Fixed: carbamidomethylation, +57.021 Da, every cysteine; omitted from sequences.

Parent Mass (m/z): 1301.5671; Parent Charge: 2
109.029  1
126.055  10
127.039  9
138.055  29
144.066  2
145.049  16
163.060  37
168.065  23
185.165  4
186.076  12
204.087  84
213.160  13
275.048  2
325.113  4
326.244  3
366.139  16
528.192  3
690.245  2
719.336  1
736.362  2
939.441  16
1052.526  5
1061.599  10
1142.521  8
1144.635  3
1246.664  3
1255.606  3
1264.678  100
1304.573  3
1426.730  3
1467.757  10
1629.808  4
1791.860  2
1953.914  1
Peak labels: ox HexNAc fragment at 138.055, ox HexNAc fragment at 144.066, ox HexNAc-2H2O at 168.065, a2 at 185.165, ox HexNAc-H2O at 186.076, ox HexNAc at 204.087, b2 at 213.160, b3 at 326.244, ox HexHexNAc at 366.139, ox Hex2HexNAc at 528.192, y6-NH3 at 719.336, y6 at 736.362, Y0 at 1061.599, Y1 at 1264.678, Y2 at 1467.757, Y3 at 1629.808, Y4 at 1791.860, Y5 at 1953.914
Proposed sequence: VIIPN[Glycan:HexNAc2Hex7]NTYK (prob. 90%)
Mods: an N-glycan of composition HexNAc2Hex7 on N5
Chemical formula: C107H176N14O59
Monoisotopic mass: 2601.1202 Da
Mass error: -0.2 ppm
Backbone bonds with an ion: 2 of 8
Neutral mass: 2601.120 Da

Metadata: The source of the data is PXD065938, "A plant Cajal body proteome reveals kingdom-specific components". The sample comes from Nicotiana benthamiana. Recorded for this sample: material: leaf; extract: streptavidin-enriched biotinylated proteins; treatment: biotin labelling; method: Q Exactive HF, top7; pooled peak list. The proteins had been digested by trypsin. Where isotope peaks gave a fragment's charge, it was converted to its singly charged m/z.